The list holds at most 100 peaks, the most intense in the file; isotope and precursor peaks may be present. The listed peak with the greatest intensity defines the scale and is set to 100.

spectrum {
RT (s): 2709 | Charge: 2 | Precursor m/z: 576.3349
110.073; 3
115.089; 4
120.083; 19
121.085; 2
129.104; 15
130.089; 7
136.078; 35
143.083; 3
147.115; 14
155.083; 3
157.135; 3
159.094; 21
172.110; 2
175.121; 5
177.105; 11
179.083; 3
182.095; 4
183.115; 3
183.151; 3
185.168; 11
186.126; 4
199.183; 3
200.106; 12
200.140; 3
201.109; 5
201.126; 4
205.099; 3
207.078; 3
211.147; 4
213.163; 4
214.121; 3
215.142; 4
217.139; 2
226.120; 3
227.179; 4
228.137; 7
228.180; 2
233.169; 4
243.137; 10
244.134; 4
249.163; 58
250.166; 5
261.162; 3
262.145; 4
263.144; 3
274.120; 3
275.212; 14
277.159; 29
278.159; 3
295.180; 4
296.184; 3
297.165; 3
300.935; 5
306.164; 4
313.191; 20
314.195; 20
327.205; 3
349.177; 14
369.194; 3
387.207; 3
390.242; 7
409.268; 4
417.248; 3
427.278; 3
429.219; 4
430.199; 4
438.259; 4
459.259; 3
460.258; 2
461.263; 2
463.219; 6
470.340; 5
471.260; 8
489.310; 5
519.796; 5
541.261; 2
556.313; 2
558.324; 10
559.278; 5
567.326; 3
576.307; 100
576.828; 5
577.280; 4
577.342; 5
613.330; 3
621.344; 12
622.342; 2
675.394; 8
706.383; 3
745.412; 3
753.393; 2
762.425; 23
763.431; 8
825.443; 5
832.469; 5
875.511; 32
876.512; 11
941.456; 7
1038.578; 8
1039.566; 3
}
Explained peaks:
147.115: y1 +K
275.212: y2 +K
489.310: y4 +VD
675.394: y5 +W
875.511: y7 +LS
438.259: y7^2
1038.578: y8 +Y
519.796: y8^2
277.159: b2 +LY
390.242: b3 +L
762.425: b6 +SWV
129.104: y1-18
130.089: y1-17
249.163: a2
567.326: prec-18^2
183.115: internal LS-18
201.126: internal LS
244.134: internal DK
387.207: internal LSW
136.078: imm(Y)
159.094: imm(W)
250.166: a2 13C
278.159: b2 13C
763.431: b6 13C
876.512: y7 13C
Likeliest peptide: LYLSWVDKK
Match confidence: secure
Modifications: none | Monoisotopic mass: 1150.6386 Da | Mass error: +14.4 ppm | Intensity explained: 41% | Backbone bonds with an ion: 8 of 8 | Source protein: DUF1510 domain-containing protein (BTBSAS_110038, A0A291KHM4) | Neutral mass: 1150.655 Da | Residues whose order the peaks leave open: none

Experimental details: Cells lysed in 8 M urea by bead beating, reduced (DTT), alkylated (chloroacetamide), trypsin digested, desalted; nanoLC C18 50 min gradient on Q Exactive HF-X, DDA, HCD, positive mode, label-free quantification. Sample details: material: bacterial cells; medium: meat simulation medium; time: exponential growth phase. Proteins were cut into peptides with trypsin. Acquisition: HCD on Q Exactive HF-X.